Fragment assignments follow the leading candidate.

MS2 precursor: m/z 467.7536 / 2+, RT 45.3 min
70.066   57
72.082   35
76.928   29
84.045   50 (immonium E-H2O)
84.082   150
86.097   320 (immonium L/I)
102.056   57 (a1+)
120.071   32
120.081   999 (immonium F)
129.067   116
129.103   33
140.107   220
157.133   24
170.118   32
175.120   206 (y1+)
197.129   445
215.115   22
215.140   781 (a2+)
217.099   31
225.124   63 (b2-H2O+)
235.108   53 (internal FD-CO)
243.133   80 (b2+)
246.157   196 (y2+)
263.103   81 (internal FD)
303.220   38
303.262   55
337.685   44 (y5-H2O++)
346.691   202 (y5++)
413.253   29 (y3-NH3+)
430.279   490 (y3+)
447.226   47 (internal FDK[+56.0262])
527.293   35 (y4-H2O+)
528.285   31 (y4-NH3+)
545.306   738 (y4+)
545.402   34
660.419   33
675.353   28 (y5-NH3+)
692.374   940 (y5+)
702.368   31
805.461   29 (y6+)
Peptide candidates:
  EIFDK[+56.0262]AR	highly likely, 90%
Modifications: propionylation on K5
Chemical formula: C42H67N11O13
Error: +0.7 ppm
Cleavages seen: 6 of 6
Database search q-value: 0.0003
Measured neutral mass: 933.493 Da
Order not shown by the fragments: none

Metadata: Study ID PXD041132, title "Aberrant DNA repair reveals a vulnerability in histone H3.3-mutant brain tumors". The sample was sourced from Homo sapiens. The sample: strain: U2OS; material: cells (histone gel bands from total extract). Proteins were cut into peptides with trypsin. The spectra come from Q Exactive HF, and fragmentation was by HCD.